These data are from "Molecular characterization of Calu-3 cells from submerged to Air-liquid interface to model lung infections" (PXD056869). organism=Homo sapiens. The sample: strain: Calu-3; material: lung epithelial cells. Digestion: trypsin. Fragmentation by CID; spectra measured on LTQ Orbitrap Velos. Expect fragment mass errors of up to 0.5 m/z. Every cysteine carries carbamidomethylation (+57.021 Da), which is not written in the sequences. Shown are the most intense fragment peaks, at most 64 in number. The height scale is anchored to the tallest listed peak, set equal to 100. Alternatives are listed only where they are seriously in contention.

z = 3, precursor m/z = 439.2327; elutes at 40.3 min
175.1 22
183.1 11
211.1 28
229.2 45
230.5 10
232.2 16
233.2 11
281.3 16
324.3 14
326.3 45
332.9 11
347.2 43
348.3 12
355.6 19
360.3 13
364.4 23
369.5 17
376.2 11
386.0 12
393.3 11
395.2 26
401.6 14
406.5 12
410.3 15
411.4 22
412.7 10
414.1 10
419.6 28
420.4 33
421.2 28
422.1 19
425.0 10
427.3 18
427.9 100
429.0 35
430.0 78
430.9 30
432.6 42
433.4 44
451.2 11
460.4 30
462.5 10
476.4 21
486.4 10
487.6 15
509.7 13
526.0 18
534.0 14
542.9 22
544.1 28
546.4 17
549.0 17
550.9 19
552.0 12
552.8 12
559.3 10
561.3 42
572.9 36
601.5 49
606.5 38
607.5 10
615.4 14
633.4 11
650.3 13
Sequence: NGGIHYITLDGR
Confidence in the match: very strong
Chemical formula: C57H90N18O18
Monoisotopic mass: 1314.6680 Da
Explained intensity: 24%
Bonds covered: 8 of 11
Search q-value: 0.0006
Organism: Homo sapiens
Measured neutral mass: 1314.676 Da
Order not fixed by the main ion series: I4-I7
Peak annotations:
175.1 22 y1
183.1 11 ?
211.1 28 ?
229.2 45 b3
230.5 10 ?
232.2 16 y2
233.2 11 ?
281.3 16 ?
324.3 14 ?
326.3 45 ?
332.9 11 ?
347.2 43 y3
348.3 12 ?
355.6 19 ?
360.3 13 ?
364.4 23 ?
369.5 17 ?
376.2 11 ?
386.0 12 ?
393.3 11 ?
395.2 26 ?
401.6 14 ?
406.5 12 ?
410.3 15 ?
411.4 22 ?
412.7 10 ?
414.1 10 ?
419.6 28 ?
420.4 33 ?
421.2 28 ?
422.1 19 ?
425.0 10 ?
427.3 18 ?
427.9 100 ?
429.0 35 ?
430.0 78 ?
430.9 30 ?
432.6 42 ?
433.4 44 parent-H2O^3+
451.2 11 ?
460.4 30 y4
462.5 10 ?
476.4 21 ?
486.4 10 ?
487.6 15 ?
509.7 13 ?
526.0 18 ?
534.0 14 ?
542.9 22 b10^2+
544.1 28 ?
546.4 17 ?
549.0 17 ?
550.9 19 ?
552.0 12 ?
552.8 12 ?
559.3 10 ?
561.3 42 y5
572.9 36 y10^2+
601.5 49 y11^2+
606.5 38 ?
607.5 10 ?
615.4 14 ?
633.4 11 ?
650.3 13 ?